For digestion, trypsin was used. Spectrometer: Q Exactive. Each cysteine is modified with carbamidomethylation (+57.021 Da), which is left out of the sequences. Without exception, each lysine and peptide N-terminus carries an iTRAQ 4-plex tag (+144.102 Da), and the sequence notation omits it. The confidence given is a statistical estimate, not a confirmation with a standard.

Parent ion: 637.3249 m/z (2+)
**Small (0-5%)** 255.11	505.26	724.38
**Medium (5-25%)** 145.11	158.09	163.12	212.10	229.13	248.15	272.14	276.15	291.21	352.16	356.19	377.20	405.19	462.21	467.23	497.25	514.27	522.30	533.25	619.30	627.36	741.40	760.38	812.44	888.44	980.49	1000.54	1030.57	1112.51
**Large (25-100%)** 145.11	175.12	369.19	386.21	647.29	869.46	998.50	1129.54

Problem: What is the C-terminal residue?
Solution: Arginine, i.e. R.

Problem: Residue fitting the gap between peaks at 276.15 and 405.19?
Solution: gap=129.04; residue=glutamate (E); residue mass=129.04

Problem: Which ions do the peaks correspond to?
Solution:
whole tag 145.11
y1-NH3 158.09
y1 175.12
internal-PN 212.10
a1 248.15
y2-NH3 272.14
b1 276.15
internal-NIQ 356.19
y3-NH3 369.19
a2 377.20
y3 386.21
b2 405.19
b3 462.21
y4-NH3 497.25
a4 505.26
y4 514.27
b4 533.25
a5 619.30
y5 627.36
b5 647.29
y6-NH3 724.38
y6 741.40
b6 760.38
y7 812.44
y8 869.46
b7 888.44
y9-H2O 980.49
y9 998.50

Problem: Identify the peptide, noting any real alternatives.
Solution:
1. MEGANIQPNR 99%

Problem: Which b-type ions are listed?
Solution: b1, b2, b3, b4, b5, b6 and b7.

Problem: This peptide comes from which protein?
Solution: Leucine-rich PPR motif-containing protein, mitochondrial (Lrpprc, Q6PB66), residues 187 to 196.